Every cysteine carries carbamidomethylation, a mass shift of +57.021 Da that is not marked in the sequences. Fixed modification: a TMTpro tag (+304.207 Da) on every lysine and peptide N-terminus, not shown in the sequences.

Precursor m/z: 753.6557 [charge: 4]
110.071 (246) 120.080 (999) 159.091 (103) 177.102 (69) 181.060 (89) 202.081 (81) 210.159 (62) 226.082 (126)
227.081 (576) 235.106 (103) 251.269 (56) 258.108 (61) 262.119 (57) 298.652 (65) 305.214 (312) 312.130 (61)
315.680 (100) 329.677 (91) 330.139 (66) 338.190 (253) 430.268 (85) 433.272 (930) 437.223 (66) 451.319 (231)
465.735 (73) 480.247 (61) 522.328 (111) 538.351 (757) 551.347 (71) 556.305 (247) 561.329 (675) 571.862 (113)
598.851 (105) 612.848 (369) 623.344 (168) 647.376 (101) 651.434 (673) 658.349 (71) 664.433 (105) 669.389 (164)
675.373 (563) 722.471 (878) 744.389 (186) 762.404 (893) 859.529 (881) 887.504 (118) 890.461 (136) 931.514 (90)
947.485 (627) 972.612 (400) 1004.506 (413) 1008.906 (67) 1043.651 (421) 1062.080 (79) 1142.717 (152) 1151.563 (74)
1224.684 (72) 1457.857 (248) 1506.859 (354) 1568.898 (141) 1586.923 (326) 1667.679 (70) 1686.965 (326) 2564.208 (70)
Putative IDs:
1. QQNSHGGFSSTQDTVVALQALSK (0.90)
Monoisotopic mass: 3010.5969 Da
Bonds covered: 8 of 22
Residues the ladder does not order: H5-Q19
Peak annotations: 451.319 = y1 +K | 538.351 = y2 +S | 651.434 = y3 +L | 722.471 = y4 +A | 433.272 = b1 +Q | 561.329 = b2 +Q | 675.373 = b3 +N | 762.404 = b4 +S | 658.349 = b3-17 | 744.389 = b4-18 | 647.376 = a3 | 202.081 = internal NS | 235.106 = internal FS | 262.119 = internal GGF | 312.130 = internal QNS-18 | 330.139 = internal QNS | 110.071 = immonium H | 120.080 = immonium F | 305.214 = whole tag

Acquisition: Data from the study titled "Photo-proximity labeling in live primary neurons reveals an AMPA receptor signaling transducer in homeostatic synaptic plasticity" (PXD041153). Sample: Rattus norvegicus. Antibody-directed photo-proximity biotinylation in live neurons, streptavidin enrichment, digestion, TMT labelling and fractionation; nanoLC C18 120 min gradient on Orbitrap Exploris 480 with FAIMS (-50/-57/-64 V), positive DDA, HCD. Experimental condition: material: primary neurons. Protein cleavage by trypsin. The measurements were made on Orbitrap Exploris 480. The peak lists were processed by MaxQuant, which moves fragments of known charge to their 1+ m/z.